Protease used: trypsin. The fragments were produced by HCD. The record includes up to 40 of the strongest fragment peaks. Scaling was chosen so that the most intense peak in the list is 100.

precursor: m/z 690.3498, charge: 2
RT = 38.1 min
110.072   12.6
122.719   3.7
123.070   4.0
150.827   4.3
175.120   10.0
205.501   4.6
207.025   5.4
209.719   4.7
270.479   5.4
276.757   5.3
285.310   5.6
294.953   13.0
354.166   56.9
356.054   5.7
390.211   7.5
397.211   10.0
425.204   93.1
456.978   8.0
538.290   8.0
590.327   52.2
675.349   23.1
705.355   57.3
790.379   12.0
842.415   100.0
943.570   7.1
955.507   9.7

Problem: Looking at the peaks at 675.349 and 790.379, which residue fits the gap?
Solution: The peaks are 115.030 apart, matching aspartate (D) with residue mass 115.027.

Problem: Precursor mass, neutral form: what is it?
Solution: 1378.685 Da. Working: subtract the proton mass 1.00728 from the m/z, then multiply by 2.

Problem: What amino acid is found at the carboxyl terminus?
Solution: Arginine, written R.

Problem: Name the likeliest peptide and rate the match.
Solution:
1. (-17.03)-QELAIHDSLTNR, 99%

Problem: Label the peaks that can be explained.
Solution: imm H at 110.072; y1 at 175.120; b3 at 354.166; y3 at 390.211; a4 at 397.211; b4 at 425.204; b5 at 538.290; y5 at 590.327; b6 at 675.349; y6 at 705.355; b7 at 790.379; y7 at 842.415; y8 at 955.507

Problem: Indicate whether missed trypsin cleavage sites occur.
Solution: None present.

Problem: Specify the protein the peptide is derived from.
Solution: Kinesin-like protein KIF9 (KIF9, Q9HAQ2), residues 368 to 379.